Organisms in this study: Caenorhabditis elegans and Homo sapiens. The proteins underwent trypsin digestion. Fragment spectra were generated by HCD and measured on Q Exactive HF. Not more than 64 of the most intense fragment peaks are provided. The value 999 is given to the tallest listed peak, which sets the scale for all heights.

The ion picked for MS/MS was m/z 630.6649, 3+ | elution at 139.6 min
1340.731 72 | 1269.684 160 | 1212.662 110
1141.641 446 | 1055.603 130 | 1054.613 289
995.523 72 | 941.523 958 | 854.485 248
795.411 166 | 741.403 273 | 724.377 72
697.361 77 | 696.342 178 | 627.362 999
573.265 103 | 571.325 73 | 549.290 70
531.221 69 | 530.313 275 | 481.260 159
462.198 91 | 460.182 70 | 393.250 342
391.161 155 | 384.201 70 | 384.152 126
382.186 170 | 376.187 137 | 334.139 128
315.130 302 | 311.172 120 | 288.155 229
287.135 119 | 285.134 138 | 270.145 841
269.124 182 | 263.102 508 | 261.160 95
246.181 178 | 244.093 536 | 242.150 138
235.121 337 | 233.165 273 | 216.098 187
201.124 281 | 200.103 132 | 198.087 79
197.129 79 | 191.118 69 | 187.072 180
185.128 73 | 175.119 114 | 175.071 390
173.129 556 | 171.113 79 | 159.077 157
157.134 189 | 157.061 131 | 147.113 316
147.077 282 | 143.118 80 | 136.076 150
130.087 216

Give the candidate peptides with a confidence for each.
{"SSIFDAGASISLNPHFVK": 0.99}

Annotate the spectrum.
y1 = 147.113; y2 = 246.181; y3 = 393.250; y3(2+) = 197.129; y4 = 530.313; y5 = 627.362; y6 = 741.403; y7 = 854.485; y8 = 941.523; y9 = 1054.613; y10 = 1141.641; y10(2+) = 571.325; y11 = 1212.662; y12 = 1269.684; y13 = 1340.731; b2 = 175.071; b3 = 288.155; y1-NH3 = 130.087; y6-NH3 = 724.377; b2-H2O = 157.061; b3-H2O = 270.145; a2 = 147.077; internal AS = 159.077; internal SI-CO = 173.129; internal DA = 187.072; internal GAS-H2O = 198.087; internal AGA = 200.103; internal SI = 201.124; internal GAS = 216.098; internal IF-CO = 233.165; internal PH = 235.121; internal DAG = 244.093; internal IF = 261.160; internal FD = 263.102; internal HF = 285.134; internal AGAS = 287.135; internal DAGA = 315.130; internal FDA = 334.139; internal IFD = 376.187; internal PHF = 382.186; internal HFV = 384.201; internal FDAG = 391.161

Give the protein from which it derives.
Glyceraldehyde-3-phosphate dehydrogenase 2 (gpd-2, P17329, Caenorhabditis elegans), residues 298 to 315 (shared; other genes: 1).